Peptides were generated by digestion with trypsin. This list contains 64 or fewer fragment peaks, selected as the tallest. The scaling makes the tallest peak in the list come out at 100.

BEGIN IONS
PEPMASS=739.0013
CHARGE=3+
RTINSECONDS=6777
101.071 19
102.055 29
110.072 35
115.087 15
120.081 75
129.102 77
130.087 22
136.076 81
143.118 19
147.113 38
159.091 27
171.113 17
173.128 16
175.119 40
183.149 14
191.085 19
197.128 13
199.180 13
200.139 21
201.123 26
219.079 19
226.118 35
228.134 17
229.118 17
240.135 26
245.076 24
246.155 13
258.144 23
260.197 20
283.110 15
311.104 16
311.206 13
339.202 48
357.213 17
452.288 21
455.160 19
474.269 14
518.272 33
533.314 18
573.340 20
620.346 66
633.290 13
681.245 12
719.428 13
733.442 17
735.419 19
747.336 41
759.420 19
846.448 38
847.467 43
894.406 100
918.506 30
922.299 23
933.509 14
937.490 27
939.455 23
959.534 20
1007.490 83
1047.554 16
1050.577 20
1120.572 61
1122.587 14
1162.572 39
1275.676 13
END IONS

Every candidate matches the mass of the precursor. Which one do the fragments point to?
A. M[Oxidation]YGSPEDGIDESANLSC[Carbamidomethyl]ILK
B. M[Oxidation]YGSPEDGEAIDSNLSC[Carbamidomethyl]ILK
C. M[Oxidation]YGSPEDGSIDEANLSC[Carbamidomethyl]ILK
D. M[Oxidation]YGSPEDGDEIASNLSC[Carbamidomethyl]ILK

Candidate C.

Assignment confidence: high
Peak identities: 102.06 [immonium E]; 129.10 [y1-H2O]; 130.09 [y1-NH3]; 136.08 [immonium Y]; 147.11 [y1]; 240.14 [int. GSI-H2O]; 258.14 [int. GSI]; 260.20 [y2]; 283.11 [a2]; 311.10 [b2]; 455.16 [b4]; 533.31 [y4]; 620.35 [y5]; 681.25 [b6]; 733.44 [y6]; 847.47 [y7]; 918.51 [y8]; 1047.55 [y9]; 1162.57 [y10]; 1275.68 [y11]